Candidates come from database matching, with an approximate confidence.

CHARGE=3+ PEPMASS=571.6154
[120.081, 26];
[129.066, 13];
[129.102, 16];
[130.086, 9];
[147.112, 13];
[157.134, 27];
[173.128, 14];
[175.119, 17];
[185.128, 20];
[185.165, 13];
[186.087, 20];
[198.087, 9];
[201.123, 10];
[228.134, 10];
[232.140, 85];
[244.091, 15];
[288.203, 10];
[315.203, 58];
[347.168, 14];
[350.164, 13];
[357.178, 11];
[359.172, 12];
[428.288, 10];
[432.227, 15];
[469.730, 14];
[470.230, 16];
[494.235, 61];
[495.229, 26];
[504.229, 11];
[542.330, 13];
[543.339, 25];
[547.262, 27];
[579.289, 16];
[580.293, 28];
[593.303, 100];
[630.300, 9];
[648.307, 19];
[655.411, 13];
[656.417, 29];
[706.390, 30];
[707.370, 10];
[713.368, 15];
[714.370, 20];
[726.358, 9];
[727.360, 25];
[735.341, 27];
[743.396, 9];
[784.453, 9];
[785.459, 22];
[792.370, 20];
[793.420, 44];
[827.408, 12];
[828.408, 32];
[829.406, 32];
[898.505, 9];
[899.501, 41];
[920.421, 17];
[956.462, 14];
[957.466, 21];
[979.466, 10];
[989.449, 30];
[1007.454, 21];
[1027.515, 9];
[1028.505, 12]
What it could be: {"RAGFDTSGQSIVFDGR": "near certain"}
PTMs: none | Theoretical neutral mass: 1711.8278 Da | Error: -2.0 ppm | Bonds covered: 11 of 15 | Organism: Paracoccus denitrificans | Precursor neutral mass: 1711.824 Da | Order taken from the database: R1-D5
Ion assignments: imm. F 120.081 | internal AG 129.066 | internal SI-CO 173.128 | y1 175.119 | internal GQ 186.087 | internal SI 201.123 | y2 232.140 | y3 347.168 | b7-H2O 2+ 359.172 | y4 494.235 | b10-H2O 2+ 495.229 | b10 2+ 504.229 | b5 547.262 | y5 593.303 | b6-H2O 630.300 | b6 648.307 | y6 706.390 | b7 735.341 | b8 792.370 | y7 793.420 | b9 920.421 | b10-H2O 989.449 | b10 1007.454

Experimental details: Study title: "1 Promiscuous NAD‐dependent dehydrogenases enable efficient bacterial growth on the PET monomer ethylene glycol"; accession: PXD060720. Material from Paracoccus denitrificans SD1 was analysed. Sample conditions: material: cells. The protease used was trypsin. Instrument used: Orbitrap Exploris 480. Fragmentation used: HCD.